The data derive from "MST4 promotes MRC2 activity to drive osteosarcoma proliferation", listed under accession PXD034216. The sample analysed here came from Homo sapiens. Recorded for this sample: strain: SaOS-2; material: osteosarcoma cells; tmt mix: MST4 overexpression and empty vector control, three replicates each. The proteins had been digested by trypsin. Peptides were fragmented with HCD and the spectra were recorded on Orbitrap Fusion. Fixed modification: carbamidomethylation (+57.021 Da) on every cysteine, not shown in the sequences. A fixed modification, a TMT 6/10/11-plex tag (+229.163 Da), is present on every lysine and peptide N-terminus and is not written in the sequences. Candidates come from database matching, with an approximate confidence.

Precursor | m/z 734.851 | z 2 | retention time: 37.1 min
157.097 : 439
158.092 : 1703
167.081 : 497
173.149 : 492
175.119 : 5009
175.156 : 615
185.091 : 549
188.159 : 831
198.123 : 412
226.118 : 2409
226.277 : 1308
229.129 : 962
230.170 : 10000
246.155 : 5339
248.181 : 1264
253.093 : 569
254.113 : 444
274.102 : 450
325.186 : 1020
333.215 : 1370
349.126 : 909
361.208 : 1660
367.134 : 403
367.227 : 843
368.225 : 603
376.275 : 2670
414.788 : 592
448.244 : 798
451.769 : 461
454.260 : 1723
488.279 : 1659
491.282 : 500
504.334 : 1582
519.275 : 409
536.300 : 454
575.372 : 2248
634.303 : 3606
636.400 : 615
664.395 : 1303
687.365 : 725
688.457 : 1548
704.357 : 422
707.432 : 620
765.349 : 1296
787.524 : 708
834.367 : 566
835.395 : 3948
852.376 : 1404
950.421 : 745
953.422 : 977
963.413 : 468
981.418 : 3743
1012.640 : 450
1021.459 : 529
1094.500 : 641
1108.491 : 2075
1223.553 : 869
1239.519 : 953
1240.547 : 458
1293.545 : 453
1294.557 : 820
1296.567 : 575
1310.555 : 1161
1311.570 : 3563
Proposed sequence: MSADMSEIEAR
Certainty: 99%
Also possible: none
Mods: only the fixed ones
Formula: C56[13C]4H102N15[15N]O22S2
Intensity explained: 58%
Cleavages seen: 10 of 10
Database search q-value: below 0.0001
Precursor neutral mass: 1467.687 Da
Peak labels:
157.097 : 439 (?)
158.092 : 1703 (y1-17)
167.081 : 497 (?)
173.149 : 492 (?)
175.119 : 5009 (y1)
175.156 : 615 (?)
185.091 : 549 (?)
188.159 : 831 (?)
198.123 : 412 (?)
226.118 : 2409 (?)
226.277 : 1308 (?)
229.129 : 962 (y2-17)
230.170 : 10000 (cleaved tag)
246.155 : 5339 (y2)
248.181 : 1264 (?)
253.093 : 569 (?)
254.113 : 444 (?)
274.102 : 450 (internal-SAD)
325.186 : 1020 (?)
333.215 : 1370 (a1)
349.126 : 909 (?)
361.208 : 1660 (b1)
367.134 : 403 (?)
367.227 : 843 (?)
368.225 : 603 (?)
376.275 : 2670 (?)
414.788 : 592 (?)
448.244 : 798 (b2)
451.769 : 461 (?)
454.260 : 1723 (?)
488.279 : 1659 (y4)
491.282 : 500 (a3)
504.334 : 1582 (?)
519.275 : 409 (b3)
536.300 : 454 (?)
575.372 : 2248 (?)
634.303 : 3606 (b4)
636.400 : 615 (?)
664.395 : 1303 (?)
687.365 : 725 (?)
688.457 : 1548 (?)
704.357 : 422 (y6)
707.432 : 620 (?)
765.349 : 1296 (b5)
787.524 : 708 (?)
834.367 : 566 (b6-18)
835.395 : 3948 (y7)
852.376 : 1404 (b6)
950.421 : 745 (y8)
953.422 : 977 (a7)
963.413 : 468 (b7-18)
981.418 : 3743 (b7)
1012.640 : 450 (?)
1021.459 : 529 (y9)
1094.500 : 641 (b8)
1108.491 : 2075 (y10)
1223.553 : 869 (b9)
1239.519 : 953 (?)
1240.547 : 458 (?)
1293.545 : 453 (?)
1294.557 : 820 (?)
1296.567 : 575 (?)
1310.555 : 1161 (?)
1311.570 : 3563 (?)